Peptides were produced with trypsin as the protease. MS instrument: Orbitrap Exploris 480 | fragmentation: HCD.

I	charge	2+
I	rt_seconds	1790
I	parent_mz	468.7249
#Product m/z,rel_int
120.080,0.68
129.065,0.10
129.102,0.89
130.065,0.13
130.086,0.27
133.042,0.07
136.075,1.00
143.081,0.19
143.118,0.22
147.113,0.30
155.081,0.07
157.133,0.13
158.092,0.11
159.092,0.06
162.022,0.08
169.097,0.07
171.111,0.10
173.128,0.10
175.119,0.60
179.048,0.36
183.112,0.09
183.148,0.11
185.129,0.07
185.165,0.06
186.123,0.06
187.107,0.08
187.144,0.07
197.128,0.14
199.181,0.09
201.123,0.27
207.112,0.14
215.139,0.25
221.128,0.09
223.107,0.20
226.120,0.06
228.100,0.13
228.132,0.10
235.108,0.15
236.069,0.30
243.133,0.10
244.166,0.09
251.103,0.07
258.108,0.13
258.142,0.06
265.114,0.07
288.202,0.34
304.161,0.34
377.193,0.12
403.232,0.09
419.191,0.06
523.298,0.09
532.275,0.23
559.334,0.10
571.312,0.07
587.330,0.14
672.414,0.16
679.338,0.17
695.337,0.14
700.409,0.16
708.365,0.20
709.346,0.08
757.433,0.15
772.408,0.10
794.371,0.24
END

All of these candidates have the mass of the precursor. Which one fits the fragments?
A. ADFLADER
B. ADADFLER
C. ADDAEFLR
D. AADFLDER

The answer is AADFLDER, option D. Ion types: b and y; matched: 3 for A, 4 for B, 2 for C and 8 for D.

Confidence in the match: almost certain
Explained peaks: 120.080 F immonium, 143.081 b2, 158.092 y1-NH3, 175.119 y1, 258.108 b3, 304.161 y2, 419.191 y3, 532.275 y4, 679.338 y5, 794.371 y6